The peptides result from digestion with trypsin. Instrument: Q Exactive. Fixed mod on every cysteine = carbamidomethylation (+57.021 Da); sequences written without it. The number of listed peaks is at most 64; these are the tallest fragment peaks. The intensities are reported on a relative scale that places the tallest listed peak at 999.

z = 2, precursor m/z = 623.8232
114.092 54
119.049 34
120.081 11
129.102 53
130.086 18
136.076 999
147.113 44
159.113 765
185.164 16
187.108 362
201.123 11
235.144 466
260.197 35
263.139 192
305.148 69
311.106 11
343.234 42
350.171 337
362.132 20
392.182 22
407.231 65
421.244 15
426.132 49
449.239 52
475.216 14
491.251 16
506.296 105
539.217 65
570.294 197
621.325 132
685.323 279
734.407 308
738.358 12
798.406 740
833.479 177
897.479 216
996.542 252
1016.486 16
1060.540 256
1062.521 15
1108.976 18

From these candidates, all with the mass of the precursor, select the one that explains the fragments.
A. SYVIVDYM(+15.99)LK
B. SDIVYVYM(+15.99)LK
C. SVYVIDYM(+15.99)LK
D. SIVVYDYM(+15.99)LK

Choice C (SVYVIDYM(+15.99)LK). Counting the matched b and y ions gives 9 for A, 4 for B, 11 for C and 6 for D.

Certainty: 99%
Fragment ions:
* 129.102 = y_1-H2O
* 130.086 = y_1-NH3
* 136.076 = Imm-Y
* 147.113 = y_1
* 159.113 = a_2
* 187.108 = b_2
* 235.144 = int VY-CO
* 260.197 = y_2
* 263.139 = int VY
* 311.106 = int YM(+15.99)
* 343.234 = y_3-CH4SO
* 350.171 = b_3
* 392.182 = int IDY
* 407.231 = y_3
* 421.244 = a_4
* 426.132 = int DYM(+15.99)
* 449.239 = b_4
* 491.251 = int YVID
* 506.296 = y_4-CH4SO
* 539.217 = int IDYM(+15.99)
* 570.294 = y_4
* 621.325 = y_5-CH4SO
* 685.323 = y_5
* 734.407 = y_6-CH4SO
* 798.406 = y_6
* 833.479 = y_7-CH4SO
* 897.479 = y_7
* 996.542 = y_8-CH4SO
* 1060.540 = y_8